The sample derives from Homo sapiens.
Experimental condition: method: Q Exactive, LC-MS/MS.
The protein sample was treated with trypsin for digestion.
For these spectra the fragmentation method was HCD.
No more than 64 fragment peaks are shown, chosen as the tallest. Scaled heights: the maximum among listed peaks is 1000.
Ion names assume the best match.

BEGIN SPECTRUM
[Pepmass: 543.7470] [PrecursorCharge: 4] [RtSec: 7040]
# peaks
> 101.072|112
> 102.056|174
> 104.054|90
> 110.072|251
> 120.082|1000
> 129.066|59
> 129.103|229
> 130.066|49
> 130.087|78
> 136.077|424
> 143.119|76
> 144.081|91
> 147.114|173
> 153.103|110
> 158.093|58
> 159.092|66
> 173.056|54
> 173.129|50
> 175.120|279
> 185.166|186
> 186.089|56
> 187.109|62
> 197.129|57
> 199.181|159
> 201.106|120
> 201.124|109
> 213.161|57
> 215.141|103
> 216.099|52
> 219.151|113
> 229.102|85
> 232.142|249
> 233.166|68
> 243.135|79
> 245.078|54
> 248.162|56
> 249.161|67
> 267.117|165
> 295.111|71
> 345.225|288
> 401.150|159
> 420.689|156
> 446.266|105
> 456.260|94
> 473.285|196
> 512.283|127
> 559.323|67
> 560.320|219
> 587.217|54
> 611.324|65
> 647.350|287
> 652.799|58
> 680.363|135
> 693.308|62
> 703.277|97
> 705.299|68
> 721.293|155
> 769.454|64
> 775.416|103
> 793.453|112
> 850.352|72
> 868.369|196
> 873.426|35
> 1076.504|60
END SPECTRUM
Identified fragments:
immonium Q	101.072
immonium E	102.056
immonium M	104.054
immonium H	110.072
immonium F	120.082
int. GA	129.066
immonium Y	136.077
y(1)-NH3	158.093
int. GD	173.056
y(1)	175.120
int. PM-CO	201.106
int. SQ	216.099
int. PM	229.102
y(2)	232.142
int. DE	245.078
y(3)	345.225
int. PMGD	401.150
y(4)-NH3	456.260
y(4)	473.285
y(5)	560.320
int. PMGDEG	587.217
y(6)	647.350
y(13)²⁺	652.799
a(6)	693.308
b(6)	721.293
y(8)	775.416
b(16)²⁺	850.352
b(7)	868.369
y(11)	1076.504
Likeliest peptide: YDHGTFFPMGDEGASSQIGR [99%]
PTMs: none | Formula: C94H134N26O32S | Calculated mass: 2170.9378 Da | Precursor mass error: +9.7 ppm | Share of listed intensity explained: 60% | Cleavages seen: 10 of 19 | Protein match: Protein deacetylase HDAC6 (HDAC6, Q9UBN7) | Location: 674-693 | Precursor neutral mass: 2170.959 Da | Order not fixed by the main ion series: Y1-F6, P8-M9, G10-E12, G13-A14